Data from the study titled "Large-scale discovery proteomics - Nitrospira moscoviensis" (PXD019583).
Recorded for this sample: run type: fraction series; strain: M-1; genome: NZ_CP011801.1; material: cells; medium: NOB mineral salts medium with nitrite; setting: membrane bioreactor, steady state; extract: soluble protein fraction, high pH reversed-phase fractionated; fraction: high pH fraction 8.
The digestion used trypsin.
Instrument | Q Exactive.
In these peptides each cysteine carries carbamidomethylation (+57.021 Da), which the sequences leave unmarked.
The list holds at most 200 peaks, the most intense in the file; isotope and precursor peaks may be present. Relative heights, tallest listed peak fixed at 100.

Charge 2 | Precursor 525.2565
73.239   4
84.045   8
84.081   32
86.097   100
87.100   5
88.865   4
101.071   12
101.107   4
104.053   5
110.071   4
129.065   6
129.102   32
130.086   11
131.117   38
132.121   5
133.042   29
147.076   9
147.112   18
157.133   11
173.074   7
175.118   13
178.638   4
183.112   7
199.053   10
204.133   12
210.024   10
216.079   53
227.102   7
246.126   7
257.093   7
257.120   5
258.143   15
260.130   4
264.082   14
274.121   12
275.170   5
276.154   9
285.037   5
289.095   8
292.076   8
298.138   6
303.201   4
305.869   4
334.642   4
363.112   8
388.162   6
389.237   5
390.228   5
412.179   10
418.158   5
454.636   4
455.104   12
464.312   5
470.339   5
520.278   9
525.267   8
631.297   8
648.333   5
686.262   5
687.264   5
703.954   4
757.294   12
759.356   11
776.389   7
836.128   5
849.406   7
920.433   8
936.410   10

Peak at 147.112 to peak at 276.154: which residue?
The peaks are 129.042 apart, matching glutamate (E) with residue mass 129.043.

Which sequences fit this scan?
LCQQMIEK, 99%

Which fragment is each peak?
84.045 → imm. E-H2O
84.081 → imm. K-NH3
86.097 → imm. L/I
87.100 → imm. L/I 13C
101.071 → imm. Q
101.107 → imm. K
104.053 → imm. M
129.102 → y1-H2O
130.086 → y1-NH3
133.042 → imm. C(cam)
147.112 → y1
246.126 → a2
258.143 → y2-H2O
274.121 → b2
276.154 → y2
388.162 → QQM internal
389.237 → y3
520.278 → y4
648.333 → y5
759.356 → y6-NH3
776.389 → y6
936.410 → y7